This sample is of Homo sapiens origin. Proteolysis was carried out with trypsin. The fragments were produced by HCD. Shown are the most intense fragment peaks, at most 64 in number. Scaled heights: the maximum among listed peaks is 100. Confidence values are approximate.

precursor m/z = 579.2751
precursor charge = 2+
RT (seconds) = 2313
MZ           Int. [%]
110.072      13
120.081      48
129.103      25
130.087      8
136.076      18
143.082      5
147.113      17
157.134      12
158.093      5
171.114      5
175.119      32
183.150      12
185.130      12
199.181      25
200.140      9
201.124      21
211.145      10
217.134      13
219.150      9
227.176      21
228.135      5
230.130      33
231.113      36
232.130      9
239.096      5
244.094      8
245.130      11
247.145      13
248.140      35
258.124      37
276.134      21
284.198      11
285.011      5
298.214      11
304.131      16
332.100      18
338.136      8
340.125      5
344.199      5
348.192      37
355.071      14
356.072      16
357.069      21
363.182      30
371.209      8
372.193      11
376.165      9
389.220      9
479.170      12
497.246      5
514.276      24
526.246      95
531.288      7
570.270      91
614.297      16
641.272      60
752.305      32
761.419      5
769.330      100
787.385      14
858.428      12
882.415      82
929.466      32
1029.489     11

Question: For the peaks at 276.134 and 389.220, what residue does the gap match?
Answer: The distance between the peaks is 113.086, which fits the residue mass of leucine or isoleucine (L/I), 113.084.

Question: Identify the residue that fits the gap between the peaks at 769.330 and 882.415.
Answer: The two peaks differ by 113.085; this matches leucine or isoleucine (L/I), residue mass 113.084.

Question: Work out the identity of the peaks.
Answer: 175.12 [y1 +R], 363.18 [y3 +GM], 526.25 [y4 +Y], 641.27 [y5 +D], 769.33 [y6 +Q], 882.42 [y7 +I], 1029.49 [y8 +F], 276.13 [b2 +QF], 389.22 [b3 +I], 158.09 [y1-NH3], 752.31 [y6-NH3], 376.17 [y6-H2O 2+], 258.12 [b2-H2O], 371.21 [b3-H2O], 372.19 [b3-NH3], 614.30 [b5-H2O], 248.14 [a2], 570.27 [precursor-H2O 2+], 244.09 [int QD], 120.08 [imm(F)], 136.08 [imm(Y)]

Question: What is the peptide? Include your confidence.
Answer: QFIQDYGMR
Reliability: 99%
Further peaks fit a co-eluting peptide: ILAASWPQNR (2+, m/z 578.32): 227.18 [b2], 298.21 [b3], 514.28 [y4], 787.39 [y6], 858.43 [y7], 929.47 [y8]